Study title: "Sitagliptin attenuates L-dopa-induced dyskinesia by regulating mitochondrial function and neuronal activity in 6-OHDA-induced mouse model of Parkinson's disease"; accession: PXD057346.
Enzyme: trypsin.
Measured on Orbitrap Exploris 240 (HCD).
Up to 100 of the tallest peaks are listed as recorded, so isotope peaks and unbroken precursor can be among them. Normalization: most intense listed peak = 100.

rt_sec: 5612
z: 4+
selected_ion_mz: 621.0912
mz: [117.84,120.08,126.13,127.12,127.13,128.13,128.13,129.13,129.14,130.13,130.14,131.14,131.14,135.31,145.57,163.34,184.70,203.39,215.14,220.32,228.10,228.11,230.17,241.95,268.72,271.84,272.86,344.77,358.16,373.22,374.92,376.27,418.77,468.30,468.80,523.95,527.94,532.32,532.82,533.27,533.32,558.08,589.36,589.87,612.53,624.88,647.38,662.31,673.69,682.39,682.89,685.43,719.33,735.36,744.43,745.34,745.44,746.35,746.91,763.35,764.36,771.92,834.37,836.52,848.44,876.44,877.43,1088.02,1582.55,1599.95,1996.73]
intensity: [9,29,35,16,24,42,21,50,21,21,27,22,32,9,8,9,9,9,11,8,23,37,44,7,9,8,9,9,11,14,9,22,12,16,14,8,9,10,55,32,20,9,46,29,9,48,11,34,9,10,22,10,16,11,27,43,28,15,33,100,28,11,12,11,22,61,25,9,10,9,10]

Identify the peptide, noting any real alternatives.
- (+229.16)-TSDETLLEDAIEVCK(+229.16)K(+229.16) [99%]

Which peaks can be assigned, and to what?
126.13 (reporter), 127.12 (reporter), 127.13 (reporter), 128.13 (reporter), 128.13 (reporter), 129.13 (reporter), 129.14 (reporter), 130.13 (reporter), 130.14 (reporter), 131.14 (reporter), 131.14 (reporter), 215.14 (internal TL), 230.17 (cleaved tag), 358.16 (internal LED), 376.27 (y1), 418.77 (y3++), 468.30 (y4++), 468.80 (y4++ iso1), 532.82 (y5++), 533.27 (b3), 533.32 (y5++ iso1), 589.36 (y6++), 589.87 (y6++ iso1), 624.88 (y7++), 662.31 (b4), 682.39 (y8++), 735.36 (a5), 745.34 (b5-H2O), 746.35 (b5-H2O iso1), 746.91 (y9++), 763.35 (b5), 764.36 (b5 iso1), 836.52 (y3), 848.44 (a6), 876.44 (b6), 877.43 (b6 iso1)

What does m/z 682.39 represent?
What appears at m/z 682.39 is y8++, namely the last 8 residues (DAIEVCKK), charge 2+.